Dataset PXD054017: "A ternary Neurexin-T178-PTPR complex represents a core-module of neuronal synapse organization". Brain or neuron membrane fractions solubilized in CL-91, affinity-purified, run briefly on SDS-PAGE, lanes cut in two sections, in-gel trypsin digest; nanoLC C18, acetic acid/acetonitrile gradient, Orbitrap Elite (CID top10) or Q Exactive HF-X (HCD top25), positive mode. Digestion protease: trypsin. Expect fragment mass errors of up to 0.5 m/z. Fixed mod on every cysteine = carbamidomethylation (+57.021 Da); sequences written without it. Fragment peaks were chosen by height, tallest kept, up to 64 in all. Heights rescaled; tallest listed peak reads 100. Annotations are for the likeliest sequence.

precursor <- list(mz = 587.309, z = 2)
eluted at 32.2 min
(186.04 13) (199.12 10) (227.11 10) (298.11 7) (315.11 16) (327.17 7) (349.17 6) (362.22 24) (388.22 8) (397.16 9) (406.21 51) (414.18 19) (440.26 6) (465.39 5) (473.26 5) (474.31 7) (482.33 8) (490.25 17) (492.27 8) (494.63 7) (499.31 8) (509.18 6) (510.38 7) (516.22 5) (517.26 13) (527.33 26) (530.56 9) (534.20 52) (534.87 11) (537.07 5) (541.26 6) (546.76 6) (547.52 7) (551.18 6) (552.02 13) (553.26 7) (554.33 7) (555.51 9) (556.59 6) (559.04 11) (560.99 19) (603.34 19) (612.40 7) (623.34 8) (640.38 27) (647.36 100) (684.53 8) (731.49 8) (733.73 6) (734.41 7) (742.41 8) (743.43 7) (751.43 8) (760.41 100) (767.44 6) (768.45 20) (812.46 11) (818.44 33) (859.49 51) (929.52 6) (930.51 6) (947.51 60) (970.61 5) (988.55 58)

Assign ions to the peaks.
349.17 → y3 +SDK
406.21 → y4 +G
534.20 → y5 +Q
647.36 → y6 +L
760.41 → y7 +L
859.49 → y8 +V
988.55 → y9 +E
559.04 → y10^2+ +Q
186.04 → b2 +GQ
315.11 → b3 +E
414.18 → b4 +V
527.33 → b5 +L
640.38 → b6 +L
768.45 → b7 +Q
388.22 → y4-H2O
516.22 → y5-H2O
517.26 → y5-NH3
742.41 → y7-H2O
970.61 → y9-H2O
298.11 → b3-NH3
397.16 → b4-NH3
509.18 → b5-H2O
623.34 → b6-NH3
751.43 → b7-NH3
499.31 → a5
612.40 → a6

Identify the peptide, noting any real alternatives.
GQEVLLQGSDK (0.99)

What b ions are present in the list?
b2, b3, b4, b5, b6 and b7.